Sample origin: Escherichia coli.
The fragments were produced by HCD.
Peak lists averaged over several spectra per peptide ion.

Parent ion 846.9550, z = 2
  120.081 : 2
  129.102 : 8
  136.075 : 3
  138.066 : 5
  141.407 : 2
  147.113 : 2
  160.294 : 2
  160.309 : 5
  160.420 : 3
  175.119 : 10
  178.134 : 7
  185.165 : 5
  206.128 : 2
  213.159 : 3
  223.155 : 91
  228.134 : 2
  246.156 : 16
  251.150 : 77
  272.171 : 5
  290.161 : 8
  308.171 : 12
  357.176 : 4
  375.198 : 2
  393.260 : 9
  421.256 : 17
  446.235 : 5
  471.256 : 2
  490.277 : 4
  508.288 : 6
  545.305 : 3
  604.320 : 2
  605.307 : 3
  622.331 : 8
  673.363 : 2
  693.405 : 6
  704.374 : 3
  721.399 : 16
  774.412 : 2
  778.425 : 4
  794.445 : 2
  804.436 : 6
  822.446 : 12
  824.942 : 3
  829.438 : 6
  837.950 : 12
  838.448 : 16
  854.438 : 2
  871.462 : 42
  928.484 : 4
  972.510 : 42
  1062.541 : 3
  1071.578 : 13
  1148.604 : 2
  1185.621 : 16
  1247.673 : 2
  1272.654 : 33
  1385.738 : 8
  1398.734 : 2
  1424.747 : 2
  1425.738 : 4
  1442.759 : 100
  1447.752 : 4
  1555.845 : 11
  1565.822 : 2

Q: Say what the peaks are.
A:
| m/z | ion |
|---|---|
| 175.119 | y1 |
| 223.155 | a2 |
| 228.134 | internal QV |
| 246.156 | y2 |
| 251.150 | b2 |
| 290.161 | b3-H2O |
| 308.171 | b3 |
| 375.198 | y3 |
| 393.260 | a4 |
| 421.256 | b4 |
| 446.235 | y4 |
| 490.277 | b5-H2O |
| 508.288 | b5 |
| 545.305 | y5 |
| 604.320 | b6-H2O |
| 605.307 | b6-NH3 |
| 622.331 | b6 |
| 673.363 | y6 |
| 693.405 | a7 |
| 704.374 | b7-NH3 |
| 721.399 | b7 |
| 774.412 | y7 |
| 778.425 | y15^2 |
| 794.445 | a8 |
| 804.436 | b8-H2O |
| 822.446 | b8 |
| 837.950 | precursor-H2O^2 |
| 838.448 | precursor-NH3^2 |
| 854.438 | y8-NH3 |
| 871.462 | y8 |
| 972.510 | y9 |
| 1071.578 | y10 |
| 1148.604 | b11 |
| 1185.621 | y11 |
| 1247.673 | b12 |
| 1272.654 | y12 |
| 1385.738 | y13 |
| 1424.747 | y14-H2O |
| 1425.738 | y14-NH3 |
| 1442.759 | y14 |
| 1447.752 | b14 |
| 1555.845 | y15 |

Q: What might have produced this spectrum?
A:
- HIGLSNVTPTQVAEAR	99%